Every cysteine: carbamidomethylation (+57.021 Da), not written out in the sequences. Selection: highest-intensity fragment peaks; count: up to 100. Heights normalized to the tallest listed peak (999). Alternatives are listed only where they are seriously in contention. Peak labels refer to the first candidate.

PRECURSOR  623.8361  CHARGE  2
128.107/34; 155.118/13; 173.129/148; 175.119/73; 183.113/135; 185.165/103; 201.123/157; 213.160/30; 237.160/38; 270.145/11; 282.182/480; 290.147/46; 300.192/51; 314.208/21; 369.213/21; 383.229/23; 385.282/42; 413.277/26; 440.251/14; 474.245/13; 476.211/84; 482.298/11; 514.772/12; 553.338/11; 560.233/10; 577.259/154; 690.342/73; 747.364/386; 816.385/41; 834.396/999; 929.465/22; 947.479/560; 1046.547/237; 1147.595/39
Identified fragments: 173.129 is a2 | 175.119 is y1 | 183.113 is b2-H2O | 185.165 is internal VI-CO | 201.123 is b2 | 213.160 is internal VI | 282.182 is b3-H2O | 290.147 is y2 | 300.192 is b3 | 314.208 is internal TVI | 385.282 is a4 | 413.277 is b4 | 474.245 is y9++ | 476.211 is y4 | 482.298 is b5-H2O | 514.772 is y10-H2O++ | 560.233 is y5-NH3 | 577.259 is y5 | 690.342 is y6 | 747.364 is y7 | 816.385 is y8-H2O | 834.396 is y8 | 929.465 is y9-H2O | 947.479 is y9 | 1046.547 is y10 | 1147.595 is y11
Match: VTVISGLTGEDR
Confidence: confident, 99%
Molecular formula: C52H91N15O20
Bond coverage: 10 of 11
Protein: YdbS-like PH domain-containing protein (KIW84_023603, A0A9D4YDE2)
Location: 124-135
Organism: Pisum sativum
Order not shown by the fragments: G9-E10

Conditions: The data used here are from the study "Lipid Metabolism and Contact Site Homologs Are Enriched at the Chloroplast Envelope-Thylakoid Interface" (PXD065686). Sample origin: Lathyrus oleraceus. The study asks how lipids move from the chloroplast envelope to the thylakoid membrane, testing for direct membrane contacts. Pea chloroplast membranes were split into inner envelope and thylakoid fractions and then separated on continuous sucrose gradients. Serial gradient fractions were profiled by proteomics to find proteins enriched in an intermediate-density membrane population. The digesting enzyme was trypsin. Source instrument: Orbitrap Eclipse.